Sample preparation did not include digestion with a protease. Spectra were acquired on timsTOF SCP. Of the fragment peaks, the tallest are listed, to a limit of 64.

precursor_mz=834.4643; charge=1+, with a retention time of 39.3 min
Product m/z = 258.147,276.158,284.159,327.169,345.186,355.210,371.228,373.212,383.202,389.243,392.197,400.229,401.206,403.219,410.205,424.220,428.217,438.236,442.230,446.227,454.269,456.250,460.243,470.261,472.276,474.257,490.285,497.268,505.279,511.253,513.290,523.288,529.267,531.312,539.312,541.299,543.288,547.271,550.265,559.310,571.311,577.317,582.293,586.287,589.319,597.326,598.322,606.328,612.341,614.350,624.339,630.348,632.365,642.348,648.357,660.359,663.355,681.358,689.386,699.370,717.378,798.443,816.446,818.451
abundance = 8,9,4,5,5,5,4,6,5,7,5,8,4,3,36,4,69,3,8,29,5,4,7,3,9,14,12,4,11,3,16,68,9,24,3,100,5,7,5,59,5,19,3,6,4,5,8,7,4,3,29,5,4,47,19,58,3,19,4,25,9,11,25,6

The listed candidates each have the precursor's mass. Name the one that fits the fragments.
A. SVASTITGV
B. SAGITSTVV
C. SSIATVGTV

Choice A, SVASTITGV. Number of matched b and y ions: 11 for A, 1 for B and 4 for C.

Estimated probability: 0.99
Annotated peaks:
258.147,b3+
276.158,y3+
327.169,b4-H2O+
345.186,b4+
371.228,y4-H2O+
373.212,int. ASTI
389.243,y4+
403.219,int. STIT
428.217,b5-H2O+
446.227,b5+
472.276,y5-H2O+
490.285,y5+
531.312,a6+
541.299,b6-H2O+
559.310,b6+
577.317,y6+
630.348,y7-H2O+
632.365,a7+
642.348,b7-H2O+
648.357,y7+
660.359,b7+
689.386,a8+
699.370,b8-H2O+
717.378,b8+
816.446,prec-H2O+